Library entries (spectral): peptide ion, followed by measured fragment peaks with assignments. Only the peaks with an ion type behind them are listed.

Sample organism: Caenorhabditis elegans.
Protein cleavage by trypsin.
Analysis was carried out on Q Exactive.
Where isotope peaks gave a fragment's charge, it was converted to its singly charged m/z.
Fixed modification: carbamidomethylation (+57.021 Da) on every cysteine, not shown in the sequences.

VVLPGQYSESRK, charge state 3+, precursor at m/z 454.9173
147.113 197 y1
155.081 55 PG internal
171.149 471 a2
183.149 103 LP-CO internal
189.087 95 SE-CO internal
199.071 32 SE-H2O internal
199.144 269 b2
211.143 49 LP internal
217.082 60 SE internal
283.139 109 PGQ internal
351.177 49 y9+++
390.246 71 y3
517.752 38 y9-NH3++
606.318 115 y5
769.380 176 y6
879.423 75 y7-H2O
897.445 28 y7
954.465 354 y8
1051.516 999 y9
1164.601 334 y10
Assignment confidence: 0.99